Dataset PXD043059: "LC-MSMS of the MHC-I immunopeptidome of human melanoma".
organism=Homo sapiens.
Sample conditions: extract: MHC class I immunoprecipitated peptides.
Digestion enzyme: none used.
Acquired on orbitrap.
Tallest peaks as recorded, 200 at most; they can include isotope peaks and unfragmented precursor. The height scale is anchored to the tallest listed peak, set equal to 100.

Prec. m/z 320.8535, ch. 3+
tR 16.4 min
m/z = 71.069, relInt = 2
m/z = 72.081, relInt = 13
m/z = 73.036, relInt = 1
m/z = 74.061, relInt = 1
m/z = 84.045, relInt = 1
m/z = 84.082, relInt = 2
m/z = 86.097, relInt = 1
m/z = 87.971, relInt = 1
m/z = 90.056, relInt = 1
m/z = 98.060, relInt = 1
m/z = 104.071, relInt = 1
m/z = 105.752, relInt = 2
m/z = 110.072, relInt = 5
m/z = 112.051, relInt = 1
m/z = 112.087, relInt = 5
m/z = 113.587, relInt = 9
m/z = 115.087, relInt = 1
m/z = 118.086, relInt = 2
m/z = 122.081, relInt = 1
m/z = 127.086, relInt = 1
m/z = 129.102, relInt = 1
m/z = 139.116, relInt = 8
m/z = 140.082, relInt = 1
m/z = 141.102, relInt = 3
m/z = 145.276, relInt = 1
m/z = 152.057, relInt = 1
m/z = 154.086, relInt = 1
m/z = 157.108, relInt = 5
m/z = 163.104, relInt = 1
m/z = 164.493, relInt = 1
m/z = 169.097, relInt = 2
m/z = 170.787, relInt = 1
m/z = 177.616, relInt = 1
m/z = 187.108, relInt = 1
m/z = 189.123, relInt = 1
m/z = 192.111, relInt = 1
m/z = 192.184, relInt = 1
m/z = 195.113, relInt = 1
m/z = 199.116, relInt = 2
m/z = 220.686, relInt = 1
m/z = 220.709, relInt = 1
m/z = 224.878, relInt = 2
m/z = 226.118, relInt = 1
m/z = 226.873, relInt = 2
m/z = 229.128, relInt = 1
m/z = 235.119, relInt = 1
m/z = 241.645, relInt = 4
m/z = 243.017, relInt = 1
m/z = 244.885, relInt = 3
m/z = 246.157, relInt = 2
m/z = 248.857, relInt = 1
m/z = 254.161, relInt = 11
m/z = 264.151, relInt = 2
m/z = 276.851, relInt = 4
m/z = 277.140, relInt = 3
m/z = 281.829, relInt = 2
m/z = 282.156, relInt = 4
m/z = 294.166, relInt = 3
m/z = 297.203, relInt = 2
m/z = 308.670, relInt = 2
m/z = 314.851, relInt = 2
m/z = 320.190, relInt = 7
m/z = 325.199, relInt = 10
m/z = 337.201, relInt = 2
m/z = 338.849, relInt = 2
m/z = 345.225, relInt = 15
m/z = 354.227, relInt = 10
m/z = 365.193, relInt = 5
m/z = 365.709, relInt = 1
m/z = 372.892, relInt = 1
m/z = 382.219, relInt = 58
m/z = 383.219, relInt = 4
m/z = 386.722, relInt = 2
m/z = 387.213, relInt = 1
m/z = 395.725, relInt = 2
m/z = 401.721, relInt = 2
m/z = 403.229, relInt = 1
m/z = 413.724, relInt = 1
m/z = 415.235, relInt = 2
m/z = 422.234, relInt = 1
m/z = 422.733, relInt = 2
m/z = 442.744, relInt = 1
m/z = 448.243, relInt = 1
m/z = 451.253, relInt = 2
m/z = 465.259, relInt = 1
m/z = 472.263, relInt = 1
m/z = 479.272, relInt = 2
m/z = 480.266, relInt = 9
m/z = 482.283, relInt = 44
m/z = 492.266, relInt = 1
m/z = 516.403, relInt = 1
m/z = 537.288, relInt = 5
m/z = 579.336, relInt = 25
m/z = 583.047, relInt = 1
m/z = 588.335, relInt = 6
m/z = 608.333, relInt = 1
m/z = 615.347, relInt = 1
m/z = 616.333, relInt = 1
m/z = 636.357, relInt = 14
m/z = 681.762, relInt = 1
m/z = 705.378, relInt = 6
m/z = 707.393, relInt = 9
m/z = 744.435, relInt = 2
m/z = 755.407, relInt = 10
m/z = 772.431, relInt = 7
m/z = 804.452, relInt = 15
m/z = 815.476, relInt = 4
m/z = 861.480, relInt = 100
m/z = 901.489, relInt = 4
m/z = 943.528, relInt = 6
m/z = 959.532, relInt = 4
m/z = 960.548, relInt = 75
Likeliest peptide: PARGPHGRL, probability 0.99
Modified residues: none; Elemental formula: C41H69N17O10; Calculated monoisotopic mass: 959.5413 Da; Share of listed intensity explained: 49%; Protein: Cell cycle and apoptosis regulator protein 2 (CCAR2, Q8N163); Organism: Homo sapiens; Precursor neutral mass: 959.539 Da
Ions assigned: 960.548 -> parent | 382.219 -> b4 | 482.283 -> y4 | 579.336 -> y5 | 345.225 -> y3 | 636.357 -> y6 | 354.227 -> a4 | 325.199 -> b3 | 588.335 -> a6 | 110.072 -> imm H | 112.087 -> imm R-NH3 | 365.193 -> b4-NH3 | 383.219 -> b4+i | 241.645 -> y4(2+) | 141.102 -> a2 | 314.851 -> parent-H2O(3+) | 169.097 -> b2 | 297.203 -> a3 | 308.670 -> b6(2+) | 479.272 -> b5 | 616.333 -> b6 | 163.104 -> b3(2+) | 86.097 -> imm L/I | 465.259 -> y4-NH3 | 448.243 -> internal RGPH